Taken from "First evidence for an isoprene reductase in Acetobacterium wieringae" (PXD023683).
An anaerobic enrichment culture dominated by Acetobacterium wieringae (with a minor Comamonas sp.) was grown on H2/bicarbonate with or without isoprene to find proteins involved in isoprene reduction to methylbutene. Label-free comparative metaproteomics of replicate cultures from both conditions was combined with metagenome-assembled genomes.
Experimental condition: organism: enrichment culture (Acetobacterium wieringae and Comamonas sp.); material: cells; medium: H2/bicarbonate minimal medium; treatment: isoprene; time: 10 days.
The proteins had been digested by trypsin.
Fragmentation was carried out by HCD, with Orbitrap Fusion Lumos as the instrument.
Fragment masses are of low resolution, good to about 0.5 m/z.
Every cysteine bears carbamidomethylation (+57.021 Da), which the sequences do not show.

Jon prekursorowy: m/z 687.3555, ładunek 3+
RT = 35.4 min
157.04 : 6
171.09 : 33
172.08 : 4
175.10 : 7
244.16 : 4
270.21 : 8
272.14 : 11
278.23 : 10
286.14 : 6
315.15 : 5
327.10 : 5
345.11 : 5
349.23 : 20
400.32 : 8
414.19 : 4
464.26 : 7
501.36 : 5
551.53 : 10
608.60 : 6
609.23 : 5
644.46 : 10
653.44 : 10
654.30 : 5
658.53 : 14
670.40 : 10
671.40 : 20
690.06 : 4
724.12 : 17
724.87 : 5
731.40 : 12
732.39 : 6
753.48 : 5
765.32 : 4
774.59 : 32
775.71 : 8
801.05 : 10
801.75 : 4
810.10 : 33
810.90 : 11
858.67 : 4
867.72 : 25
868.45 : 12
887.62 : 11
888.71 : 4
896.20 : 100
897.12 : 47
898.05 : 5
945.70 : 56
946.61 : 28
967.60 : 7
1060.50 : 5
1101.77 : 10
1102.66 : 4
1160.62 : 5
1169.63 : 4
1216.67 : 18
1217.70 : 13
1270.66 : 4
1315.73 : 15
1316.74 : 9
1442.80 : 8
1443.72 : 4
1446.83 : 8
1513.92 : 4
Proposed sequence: AVVGDATMVDTLRPAVDAMK
Estimated probability: 99%
Theoretical neutral mass: 2059.0442 Da | Error: +0.2 ppm | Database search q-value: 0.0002 | Measured neutral mass: 2059.045 Da
Fragment annotation: 171.09: b2; 175.10: y3++; 270.21: b3; 278.23: y2; 327.10: b4; 349.23: y3; 464.26: y4; 551.53: y10++; 658.53: y12++; 724.12: y13++; 731.40: y7; 732.39: y7 iso1; 774.59: y14++; 801.05: y15-H2O++; 810.10: y15++; 867.72: y16++; 887.62: y8 or y17-NH3++; 896.20: y17++; 945.70: y18++; 1060.50: b11; 1101.77: y10; 1102.66: y10 iso1; 1216.67: y11; 1217.70: y11 iso1; 1315.73: y12; 1316.74: y12 iso1; 1446.83: y13